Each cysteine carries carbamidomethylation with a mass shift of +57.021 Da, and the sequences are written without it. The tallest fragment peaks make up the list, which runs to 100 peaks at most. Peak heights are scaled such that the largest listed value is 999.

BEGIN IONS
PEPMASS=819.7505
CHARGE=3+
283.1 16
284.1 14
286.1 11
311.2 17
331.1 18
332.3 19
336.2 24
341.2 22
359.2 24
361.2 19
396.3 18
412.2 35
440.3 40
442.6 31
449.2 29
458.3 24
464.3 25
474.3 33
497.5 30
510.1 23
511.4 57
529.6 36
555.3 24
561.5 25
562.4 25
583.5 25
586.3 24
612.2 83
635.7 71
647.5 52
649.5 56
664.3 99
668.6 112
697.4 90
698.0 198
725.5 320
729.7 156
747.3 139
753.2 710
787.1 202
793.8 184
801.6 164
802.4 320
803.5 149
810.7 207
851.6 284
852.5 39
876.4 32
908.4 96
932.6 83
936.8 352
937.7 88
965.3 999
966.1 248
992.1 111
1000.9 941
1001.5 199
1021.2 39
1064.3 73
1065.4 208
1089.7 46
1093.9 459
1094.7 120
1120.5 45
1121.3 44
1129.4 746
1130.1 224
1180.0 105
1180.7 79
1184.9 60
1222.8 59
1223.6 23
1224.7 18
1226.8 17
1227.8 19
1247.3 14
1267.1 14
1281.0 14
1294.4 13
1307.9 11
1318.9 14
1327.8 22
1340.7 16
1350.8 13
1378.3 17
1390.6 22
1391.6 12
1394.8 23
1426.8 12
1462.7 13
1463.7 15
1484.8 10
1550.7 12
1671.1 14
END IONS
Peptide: VTAGEAGGITQHIGAYQIENDGKK
Probability correct: 99%
Modifications: none
Theoretical neutral mass: 2456.2296 Da
Explained intensity: 56%
Source protein: Translation initiation factor IF-2 (infB, A6QGG8)
Residues: 234-257
Taxon: Staphylococcus aureus
Labelled peaks: 458.3 b5, 511.4 b6-H2O, 561.5 y5, 583.5 y10^2, 586.3 b7, 612.2 y11^2, 668.6 y12^2, 729.7 y21^3, 753.2 y22^3, 787.1 y23^3, 851.6 y15^2, 908.4 y16^2, 936.8 y17^2, 965.3 y18^2, 1000.9 y19^2, 1065.4 y20^2, 1093.9 y21^2, 1129.4 y22^2, 1180.0 y23^2, 1222.8 y11, 1223.6 y11 13C

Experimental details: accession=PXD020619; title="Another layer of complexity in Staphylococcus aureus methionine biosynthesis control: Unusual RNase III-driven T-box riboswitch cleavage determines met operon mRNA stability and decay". The specimen is from Staphylococcus aureus subsp. aureus str. Newman. Conditions of this sample: strain: Newman; material: cells; medium: chemically defined medium without methionine; treatment: methionine addition after methionine deprivation; dose: 10 mM methionine. The peptides come from proteins digested with trypsin. Fragment masses are of low resolution, good to about 0.5 m/z.